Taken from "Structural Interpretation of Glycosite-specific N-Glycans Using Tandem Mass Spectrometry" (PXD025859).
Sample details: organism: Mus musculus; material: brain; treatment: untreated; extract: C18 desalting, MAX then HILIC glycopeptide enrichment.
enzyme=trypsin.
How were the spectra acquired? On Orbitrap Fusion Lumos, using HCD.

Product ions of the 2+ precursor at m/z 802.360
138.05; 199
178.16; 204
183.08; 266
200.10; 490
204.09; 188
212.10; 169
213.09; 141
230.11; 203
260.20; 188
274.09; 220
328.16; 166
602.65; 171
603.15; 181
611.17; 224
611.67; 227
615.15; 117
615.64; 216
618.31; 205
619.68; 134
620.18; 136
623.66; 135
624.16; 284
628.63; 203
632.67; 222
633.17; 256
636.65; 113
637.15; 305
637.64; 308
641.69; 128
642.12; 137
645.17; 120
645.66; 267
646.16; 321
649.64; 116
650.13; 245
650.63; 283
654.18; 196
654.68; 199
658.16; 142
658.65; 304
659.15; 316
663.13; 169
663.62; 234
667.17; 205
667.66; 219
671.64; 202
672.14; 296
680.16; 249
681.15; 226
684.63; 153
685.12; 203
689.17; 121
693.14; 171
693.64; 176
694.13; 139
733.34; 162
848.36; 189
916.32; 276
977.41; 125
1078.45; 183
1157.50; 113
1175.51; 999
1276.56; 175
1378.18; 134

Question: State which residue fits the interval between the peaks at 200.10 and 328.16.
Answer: Gap 128.06: glutamine (Q), residue mass 128.06.

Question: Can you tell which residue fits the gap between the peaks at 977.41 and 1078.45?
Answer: The spacing of 101.04 matches threonine (T), whose residue mass is 101.05.

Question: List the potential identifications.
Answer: AQQTPTEDDNEDLK (0.99)

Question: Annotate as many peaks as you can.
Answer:
- 183.08: b2-NH3
- 200.10: b2
- 260.20: y2
- 328.16: b3
- 618.31: y5
- 733.34: y6
- 848.36: y7
- 977.41: y8
- 1078.45: y9
- 1157.50: y10-H2O
- 1175.51: y10
- 1276.56: y11

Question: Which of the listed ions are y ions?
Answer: y2, y5, y6, y7, y8, y9, y10 and y11.